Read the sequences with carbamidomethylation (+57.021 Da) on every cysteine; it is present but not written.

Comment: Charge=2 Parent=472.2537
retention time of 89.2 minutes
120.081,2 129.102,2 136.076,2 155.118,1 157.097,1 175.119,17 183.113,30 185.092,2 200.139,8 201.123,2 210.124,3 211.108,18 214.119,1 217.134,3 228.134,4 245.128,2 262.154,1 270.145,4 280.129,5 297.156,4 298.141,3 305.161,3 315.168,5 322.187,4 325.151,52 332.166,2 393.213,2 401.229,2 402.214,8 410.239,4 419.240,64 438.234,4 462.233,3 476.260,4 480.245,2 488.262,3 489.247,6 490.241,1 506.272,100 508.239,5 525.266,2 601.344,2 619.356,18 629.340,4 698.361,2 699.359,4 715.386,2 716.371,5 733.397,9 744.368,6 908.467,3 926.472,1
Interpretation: (-17.03)-QVNLSPFR
P(correct): 0.99
Alternative assignments: none
Modified residues: cyclisation to pyroglutamate on the N-terminus; Calculated monoisotopic mass: 942.4923 Da; Share of listed intensity explained: 87%; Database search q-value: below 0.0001; From protein: Ciliary microtubule inner protein 2A-C-like domain-containing protein (g.27470, A0A1B6GGD5)
Matched peaks: 120.081 [imm. F]; 157.097 [internal SP-CO]; 175.119 [y1]; 183.113 [a2]; 185.092 [internal SP]; 200.139 [internal NL-CO]; 201.123 [internal LS]; 211.108 [b2]; 214.119 [internal VN]; 228.134 [internal NL]; 245.128 [y4-NH3++]; 297.156 [a3]; 305.161 [y2-NH3]; 315.168 [internal NLS]; 322.187 [y2]; 325.151 [b3]; 401.229 [y3-H2O]; 402.214 [y3-NH3]; 410.239 [a4]; 419.240 [y3]; 438.234 [b4]; 488.262 [y4-H2O]; 489.247 [y4-NH3]; 506.272 [y4]; 508.239 [b5-NH3]; 525.266 [b5]; 601.344 [y5-H2O]; 619.356 [y5]; 715.386 [y6-H2O]; 716.371 [y6-NH3]; 733.397 [y6]

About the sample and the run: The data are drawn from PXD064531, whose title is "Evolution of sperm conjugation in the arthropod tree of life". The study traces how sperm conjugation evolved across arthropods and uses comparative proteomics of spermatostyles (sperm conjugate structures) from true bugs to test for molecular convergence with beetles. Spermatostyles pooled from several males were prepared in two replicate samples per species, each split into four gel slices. Sample details: organism: Cuerna striata; material: spermatostyles (pooled from several males); extract: SDS-PAGE gel slice, in-gel tryptic digest; fraction: gel slice 2. Digestion was done with trypsin. The instrument was Orbitrap Fusion Lumos.